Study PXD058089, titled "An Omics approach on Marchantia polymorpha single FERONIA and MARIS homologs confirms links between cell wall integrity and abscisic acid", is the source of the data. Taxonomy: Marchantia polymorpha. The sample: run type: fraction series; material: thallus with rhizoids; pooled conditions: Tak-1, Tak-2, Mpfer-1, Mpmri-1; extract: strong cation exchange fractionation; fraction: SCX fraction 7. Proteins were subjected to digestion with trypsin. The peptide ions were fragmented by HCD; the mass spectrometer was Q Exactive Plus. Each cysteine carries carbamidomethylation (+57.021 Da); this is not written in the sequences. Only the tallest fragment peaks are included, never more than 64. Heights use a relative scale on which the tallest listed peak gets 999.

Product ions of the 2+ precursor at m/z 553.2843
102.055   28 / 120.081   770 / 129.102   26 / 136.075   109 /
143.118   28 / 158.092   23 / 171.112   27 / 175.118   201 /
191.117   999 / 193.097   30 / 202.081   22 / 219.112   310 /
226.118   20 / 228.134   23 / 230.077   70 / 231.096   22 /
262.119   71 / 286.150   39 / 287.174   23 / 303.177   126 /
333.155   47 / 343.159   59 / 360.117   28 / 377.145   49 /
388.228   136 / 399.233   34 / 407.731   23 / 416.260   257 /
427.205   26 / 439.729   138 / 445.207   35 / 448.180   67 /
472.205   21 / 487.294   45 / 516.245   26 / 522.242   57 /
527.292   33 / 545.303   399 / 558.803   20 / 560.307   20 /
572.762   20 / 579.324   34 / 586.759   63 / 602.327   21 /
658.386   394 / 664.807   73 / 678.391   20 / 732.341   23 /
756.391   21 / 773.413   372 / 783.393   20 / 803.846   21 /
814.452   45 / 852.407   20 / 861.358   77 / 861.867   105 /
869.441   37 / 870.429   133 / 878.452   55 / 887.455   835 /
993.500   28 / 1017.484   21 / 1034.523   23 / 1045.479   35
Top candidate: AFNDLEIQR [0.99]
Modified residues: none; Precursor error: -2.1 ppm; Share of listed intensity explained: 78%; Bond coverage: 8 of 8; Neutral mass: 1104.554 Da
What each peak is:
102.055   28 "imm(E)" / 120.081   770 "imm(F)" / 129.102   26 "n/a" / 136.075   109 "n/a" /
143.118   28 "n/a" / 158.092   23 "y1-NH3" / 171.112   27 "n/a" / 175.118   201 "y1" /
191.117   999 "a2" / 193.097   30 "n/a" / 202.081   22 "ND-CO internal" / 219.112   310 "b2" /
226.118   20 "n/a" / 228.134   23 "n/a" / 230.077   70 "ND internal" / 231.096   22 "n/a" /
262.119   71 "FN internal" / 286.150   39 "y2-NH3" / 287.174   23 "n/a" / 303.177   126 "y2" /
333.155   47 "b3" / 343.159   59 "NDL internal" / 360.117   28 "n/a" / 377.145   49 "FND internal" /
388.228   136 "n/a" / 399.233   34 "y3-NH3" / 407.731   23 "n/a" / 416.260   257 "y3" /
427.205   26 "n/a" / 439.729   138 "n/a" / 445.207   35 "n/a" / 448.180   67 "b4" /
472.205   21 "NDLE internal" / 487.294   45 "n/a" / 516.245   26 "n/a" / 522.242   57 "n/a" /
527.292   33 "y4-H2O" / 545.303   399 "y4" / 558.803   20 "n/a" / 560.307   20 "n/a" /
572.762   20 "n/a" / 579.324   34 "n/a" / 586.759   63 "n/a" / 602.327   21 "n/a" /
658.386   394 "y5" / 664.807   73 "n/a" / 678.391   20 "n/a" / 732.341   23 "n/a" /
756.391   21 "y6-NH3" / 773.413   372 "y6" / 783.393   20 "n/a" / 803.846   21 "n/a" /
814.452   45 "n/a" / 852.407   20 "n/a" / 861.358   77 "n/a" / 861.867   105 "n/a" /
869.441   37 "y7-H2O" / 870.429   133 "y7-NH3" / 878.452   55 "n/a" / 887.455   835 "y7" /
993.500   28 "n/a" / 1017.484   21 "n/a" / 1034.523   23 "y8" / 1045.479   35 "n/a"